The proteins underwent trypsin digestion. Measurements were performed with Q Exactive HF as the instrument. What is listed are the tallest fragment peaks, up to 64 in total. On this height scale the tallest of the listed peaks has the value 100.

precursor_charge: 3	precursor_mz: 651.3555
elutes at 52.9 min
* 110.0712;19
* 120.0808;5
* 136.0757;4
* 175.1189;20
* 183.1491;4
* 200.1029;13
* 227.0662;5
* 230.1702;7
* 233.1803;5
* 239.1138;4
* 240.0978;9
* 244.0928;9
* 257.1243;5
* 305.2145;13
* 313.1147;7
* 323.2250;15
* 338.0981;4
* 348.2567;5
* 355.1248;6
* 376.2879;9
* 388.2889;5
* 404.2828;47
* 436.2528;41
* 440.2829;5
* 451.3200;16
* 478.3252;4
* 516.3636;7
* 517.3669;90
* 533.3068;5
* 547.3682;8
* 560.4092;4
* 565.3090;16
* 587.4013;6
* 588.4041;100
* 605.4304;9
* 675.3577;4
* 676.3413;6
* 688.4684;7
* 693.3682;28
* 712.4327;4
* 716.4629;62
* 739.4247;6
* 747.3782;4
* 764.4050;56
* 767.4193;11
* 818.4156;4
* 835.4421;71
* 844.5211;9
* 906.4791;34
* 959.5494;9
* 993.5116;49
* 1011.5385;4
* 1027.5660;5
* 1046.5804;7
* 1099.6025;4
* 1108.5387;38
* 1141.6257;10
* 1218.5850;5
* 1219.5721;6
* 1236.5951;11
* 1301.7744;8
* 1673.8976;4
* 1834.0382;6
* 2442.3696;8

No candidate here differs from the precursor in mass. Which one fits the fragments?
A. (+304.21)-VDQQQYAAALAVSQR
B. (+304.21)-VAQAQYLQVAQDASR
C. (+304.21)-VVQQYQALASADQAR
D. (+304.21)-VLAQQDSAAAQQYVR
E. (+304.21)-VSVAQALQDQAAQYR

Which one? D, (+304.21)-VLAQQDSAAAQQYVR.

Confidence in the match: 0.99
Peak annotations: b3 588.4041; b2 517.3669; y7 835.4421; b4 716.4629; y6 764.4050; y9 993.5116; b1 404.2828; y10 1108.5387; y8 906.4791; y5 693.3682; y1 175.1189; y4 565.3090; intact tag 305.2145; AQ internal 200.1029; y11 1236.5951; b6 959.5494; b5 844.5211; a1 376.2879; QD internal 244.0928; b7 1046.5804; a4 688.4684; y11-NH3 1219.5721; y5-NH3 676.3413; QQ internal 257.1243; y11-H2O 1218.5850; y7-NH3 818.4156; imm. Y 136.0757; b8-H2O 1099.6025; y6-NH3 747.3782; a3 560.4092